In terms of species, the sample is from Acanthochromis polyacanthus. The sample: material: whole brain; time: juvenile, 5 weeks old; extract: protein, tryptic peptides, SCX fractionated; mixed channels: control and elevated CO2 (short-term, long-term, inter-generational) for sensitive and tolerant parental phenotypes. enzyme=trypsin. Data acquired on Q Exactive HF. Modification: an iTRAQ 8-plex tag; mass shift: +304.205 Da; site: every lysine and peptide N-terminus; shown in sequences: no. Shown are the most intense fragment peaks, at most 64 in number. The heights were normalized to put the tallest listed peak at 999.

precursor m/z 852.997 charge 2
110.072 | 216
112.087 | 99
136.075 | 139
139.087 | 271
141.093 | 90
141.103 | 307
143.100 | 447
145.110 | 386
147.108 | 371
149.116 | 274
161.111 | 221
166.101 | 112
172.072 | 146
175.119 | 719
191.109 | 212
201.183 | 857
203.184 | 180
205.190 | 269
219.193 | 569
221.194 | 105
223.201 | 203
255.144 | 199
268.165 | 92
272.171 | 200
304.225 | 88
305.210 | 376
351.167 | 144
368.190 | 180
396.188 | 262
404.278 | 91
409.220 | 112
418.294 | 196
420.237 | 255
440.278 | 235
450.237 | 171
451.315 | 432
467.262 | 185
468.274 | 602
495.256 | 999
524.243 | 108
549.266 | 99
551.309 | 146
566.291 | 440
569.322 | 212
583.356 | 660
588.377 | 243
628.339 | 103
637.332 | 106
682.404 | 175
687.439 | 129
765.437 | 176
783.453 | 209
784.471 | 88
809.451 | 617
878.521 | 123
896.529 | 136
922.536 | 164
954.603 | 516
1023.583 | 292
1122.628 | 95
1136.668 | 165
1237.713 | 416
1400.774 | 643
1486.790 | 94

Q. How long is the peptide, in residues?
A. Residue count: 12.

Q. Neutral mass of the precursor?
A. 1703.979 Da. Working: subtract the proton mass 1.00728 from the m/z, then multiply by 2.

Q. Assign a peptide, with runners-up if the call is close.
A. YTITIPEPLTPR - near certain

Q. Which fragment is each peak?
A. immonium R-NH3 = 112.087 | immonium Y = 136.075 | y1 = 175.119 | y2-NH3 = 255.144 | y2 = 272.171 | cleaved tag = 305.210 | a1 = 440.278 | b1 = 468.274 | b2-H2O = 551.309 | b2 = 569.322 | y5 = 583.356 | b3 = 682.404 | b4-H2O = 765.437 | b4 = 783.453 | y7 = 809.451 | b5-H2O = 878.521 | b5 = 896.529 | y8 = 922.536 | y9 = 1023.583 | b7 = 1122.628 | y10 = 1136.668 | y11 = 1237.713

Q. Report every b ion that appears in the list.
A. b1, b2, b3, b4, b5 and b7.

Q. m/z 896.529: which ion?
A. m/z 896.529 is identified as b5, representing the first 5 residues (YTITI), charge 1+.